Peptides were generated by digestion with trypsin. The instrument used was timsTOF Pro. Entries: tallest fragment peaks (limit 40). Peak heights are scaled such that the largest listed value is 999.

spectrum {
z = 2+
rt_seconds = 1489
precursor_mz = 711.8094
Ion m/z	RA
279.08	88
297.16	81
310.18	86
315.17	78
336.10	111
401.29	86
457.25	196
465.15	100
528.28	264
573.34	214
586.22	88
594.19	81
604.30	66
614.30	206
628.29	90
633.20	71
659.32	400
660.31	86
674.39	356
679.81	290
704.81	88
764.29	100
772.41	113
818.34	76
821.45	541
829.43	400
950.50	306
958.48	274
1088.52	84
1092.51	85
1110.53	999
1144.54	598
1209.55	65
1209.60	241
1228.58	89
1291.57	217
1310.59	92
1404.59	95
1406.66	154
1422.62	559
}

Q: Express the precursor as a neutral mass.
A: 1421.604 Da, which is the difference m/z − 1.00728 multiplied by 2.

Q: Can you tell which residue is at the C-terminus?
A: Lysine, i.e. K.

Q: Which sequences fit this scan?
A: {"MM[+15.9949]GEEGIMAFYK": 0.85, "M[+15.9949]MGEEGIMAFYK": 0.15}

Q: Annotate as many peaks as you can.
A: 310.18 = y2; 457.25 = y3; 528.28 = y4; 659.32 = y5; 772.41 = y6; 829.43 = y7; 958.48 = y8; 1144.54 = y10; 1291.57 = y11; 279.08 = b2; 336.10 = b3; 465.15 = b4; 594.19 = b5; 764.29 = b7; 633.20 = b6-H2O; 679.81 = p-CH4SO^2+; 1422.62 = p

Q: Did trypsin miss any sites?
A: None.

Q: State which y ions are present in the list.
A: y2, y3, y4, y5, y6, y7, y8, y10 and y11.

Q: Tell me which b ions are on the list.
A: b2, b3, b4, b5 and b7.